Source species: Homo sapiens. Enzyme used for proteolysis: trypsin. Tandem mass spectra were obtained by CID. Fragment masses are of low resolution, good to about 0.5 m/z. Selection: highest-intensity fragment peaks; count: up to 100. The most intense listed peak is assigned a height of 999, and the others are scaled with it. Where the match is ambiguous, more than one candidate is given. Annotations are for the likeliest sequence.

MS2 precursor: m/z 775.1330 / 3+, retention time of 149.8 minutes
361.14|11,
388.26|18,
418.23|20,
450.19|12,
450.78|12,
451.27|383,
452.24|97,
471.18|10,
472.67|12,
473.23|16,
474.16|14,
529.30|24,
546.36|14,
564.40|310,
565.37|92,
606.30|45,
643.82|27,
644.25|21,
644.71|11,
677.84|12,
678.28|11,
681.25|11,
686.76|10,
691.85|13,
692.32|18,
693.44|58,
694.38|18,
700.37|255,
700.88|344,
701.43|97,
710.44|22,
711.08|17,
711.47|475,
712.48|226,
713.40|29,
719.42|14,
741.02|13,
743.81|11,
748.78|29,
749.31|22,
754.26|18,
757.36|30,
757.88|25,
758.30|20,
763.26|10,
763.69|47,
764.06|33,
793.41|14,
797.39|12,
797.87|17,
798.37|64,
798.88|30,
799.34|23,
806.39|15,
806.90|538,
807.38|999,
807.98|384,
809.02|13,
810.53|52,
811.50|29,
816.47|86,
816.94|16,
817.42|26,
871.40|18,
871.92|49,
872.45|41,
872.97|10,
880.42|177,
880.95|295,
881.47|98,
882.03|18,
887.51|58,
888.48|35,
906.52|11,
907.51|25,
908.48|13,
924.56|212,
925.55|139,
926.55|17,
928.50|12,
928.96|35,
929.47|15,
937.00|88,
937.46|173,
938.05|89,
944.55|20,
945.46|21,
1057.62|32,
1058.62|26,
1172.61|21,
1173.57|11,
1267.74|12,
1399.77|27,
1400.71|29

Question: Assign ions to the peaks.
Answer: 418.23 b1; 451.27 y1; 452.24 y1 isotope; 529.30 b8 2+; 564.40 y2; 565.37 y2 isotope; 606.30 b3; 643.82 b10 2+; 693.44 y3-H2O; 694.38 y3-H2O isotope; 700.88 b11 2+; 711.47 y3; 712.48 y3 isotope; 757.36 b12 2+; 807.38 b13 2+; 810.53 y4; 811.50 y4 isotope; 816.47 b5; 880.95 b14 2+; 887.51 b6; 888.48 b6 isotope; 907.51 y5-NH3; 908.48 y5-NH3 isotope; 924.56 y5; 925.55 y5 isotope; 937.46 b15 2+; 1057.62 b8; 1058.62 b8 isotope; 1172.61 b9; 1173.57 b9 isotope; 1399.77 b11; 1400.71 b11 isotope

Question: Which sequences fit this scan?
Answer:
1) [TMTpro]-LSTPIAGLDNINVFLK[TMTpro] (99%)

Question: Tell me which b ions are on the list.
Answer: b1, b3, b5, b6, b8, b9, b10, b11, b12, b13, b14 and b15.